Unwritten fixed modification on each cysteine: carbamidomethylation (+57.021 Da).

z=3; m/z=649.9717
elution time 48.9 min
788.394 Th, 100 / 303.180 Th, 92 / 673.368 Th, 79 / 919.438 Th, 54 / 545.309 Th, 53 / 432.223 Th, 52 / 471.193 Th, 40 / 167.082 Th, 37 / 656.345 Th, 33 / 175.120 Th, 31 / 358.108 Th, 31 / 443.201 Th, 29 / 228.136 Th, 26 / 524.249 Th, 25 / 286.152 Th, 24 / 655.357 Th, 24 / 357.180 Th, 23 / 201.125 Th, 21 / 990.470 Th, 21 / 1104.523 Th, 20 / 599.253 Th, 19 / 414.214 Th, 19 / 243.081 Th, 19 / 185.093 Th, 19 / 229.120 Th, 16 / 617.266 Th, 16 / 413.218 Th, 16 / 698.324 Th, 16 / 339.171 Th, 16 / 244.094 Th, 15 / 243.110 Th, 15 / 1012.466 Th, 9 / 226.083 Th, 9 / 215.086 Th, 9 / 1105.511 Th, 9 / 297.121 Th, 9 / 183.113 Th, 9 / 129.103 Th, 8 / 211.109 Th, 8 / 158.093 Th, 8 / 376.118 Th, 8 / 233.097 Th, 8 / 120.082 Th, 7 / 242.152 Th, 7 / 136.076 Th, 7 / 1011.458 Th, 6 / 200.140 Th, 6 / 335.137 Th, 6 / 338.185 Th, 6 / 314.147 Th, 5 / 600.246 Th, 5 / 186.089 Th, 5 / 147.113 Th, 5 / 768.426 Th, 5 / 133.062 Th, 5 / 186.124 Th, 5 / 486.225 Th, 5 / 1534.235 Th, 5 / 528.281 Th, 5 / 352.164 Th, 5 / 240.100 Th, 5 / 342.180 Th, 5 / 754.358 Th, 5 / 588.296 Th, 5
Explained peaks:
y6 788.394
y2 303.180
y5 673.368
y7 919.438
y4 545.309
y3 432.223
b4-H2O 471.193
y5-NH3 656.345
y1 175.120
b3-H2O 358.108
internal-QV 228.136
y2-NH3 286.152
y5-H2O 655.357
internal-DLQ 357.180
internal-DL-CO 201.125
y8 990.470
y9 1104.523
b5-H2O 599.253
y3-H2O 414.214
b2-H2O 243.081
internal-DL 229.120
b5 617.266
internal-VQNA 413.218
b6-H2O 698.324
internal-DQ 244.094
internal-QN 243.110
y1-NH3 158.093
b3 376.118
a2 233.097
internal-LQ 242.152
b9-H2O 1011.458
internal-QV-CO 200.140
internal-QNA 314.147
internal-NA 186.089
internal-DQLE 486.225
y4-NH3 528.281
internal-VQN 342.180
Best hit: EMDLQVQNAMDQLEQR
Est. probability: 99%
Chemical formula: C78H130N24O30S2
Precursor error: +5.5 ppm
Backbone bonds with an ion: 11 of 15
Source protein: Inhibitor of growth protein 3 (ING3, Q9NXR8)
Residues: 27-42
Species: Homo sapiens

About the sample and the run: Sampled organism(s): Homo sapiens. The peptides come from proteins digested with trypsin. Method used for fragmentation: HCD.